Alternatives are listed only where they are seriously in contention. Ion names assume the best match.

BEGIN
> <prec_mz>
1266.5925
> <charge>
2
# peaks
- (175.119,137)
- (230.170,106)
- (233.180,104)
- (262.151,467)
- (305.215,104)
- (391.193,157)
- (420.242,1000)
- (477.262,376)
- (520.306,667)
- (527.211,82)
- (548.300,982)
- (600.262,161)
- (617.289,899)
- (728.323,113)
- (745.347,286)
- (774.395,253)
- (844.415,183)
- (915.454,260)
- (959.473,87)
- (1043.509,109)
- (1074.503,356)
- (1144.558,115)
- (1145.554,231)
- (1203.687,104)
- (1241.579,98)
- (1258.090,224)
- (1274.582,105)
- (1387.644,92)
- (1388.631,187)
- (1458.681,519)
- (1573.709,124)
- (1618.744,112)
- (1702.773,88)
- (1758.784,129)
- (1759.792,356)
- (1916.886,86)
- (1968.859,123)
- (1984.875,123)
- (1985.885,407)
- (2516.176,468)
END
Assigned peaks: [(175.119, "y1"), (262.151, "y2"), (391.193, "y3"), (617.289, "y5"), (745.347, "y6"), (844.415, "y7"), (915.454, "y8"), (1043.509, "y9"), (1144.558, "y10"), (1387.644, "y12"), (1458.681, "y13"), (1573.709, "y14"), (1758.784, "y16"), (1984.875, "y18"), (420.242, "b1"), (477.262, "b2"), (548.300, "b3"), (774.395, "b5"), (959.473, "b7"), (1074.503, "b8"), (1274.582, "b10"), (1388.631, "b11"), (600.262, "y5-NH3"), (728.323, "y6-NH3"), (1241.579, "y11-NH3"), (520.306, "a3"), (527.211, "internal PEGQD"), (305.215, "intact tag")]
Sequences that fit:
#1 [TMTpro]-DGAPEGQDAENTQAVQPEESR, 0.99
Modifications: a TMTpro tag on the N-terminus | Formula: C96[13C]7H163N29[15N]2O43 | Calculated monoisotopic mass: 2531.1697 Da | Error: +0.3 ppm | Share of listed intensity explained: 77% | Bond coverage: 17 of 20 | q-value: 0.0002 | Protein match: ATP-binding cassette sub-family C member 4 (Abcc4, E9Q236) | Location: 671-691 | Taxon: Mus musculus | Precursor neutral mass: 2531.170 Da | Stretches of unproven order: P4-E5, G6-Q7, P17-E18

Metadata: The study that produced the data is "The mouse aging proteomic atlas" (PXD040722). The sample under study is from Mus musculus. The sample: strain: C57BL/6J; genotype: wild type; mixed in run: ages 6, 15, 24 and 30 months. Cleavage enzyme: trypsin. Instrument for these spectra: Orbitrap Fusion Lumos.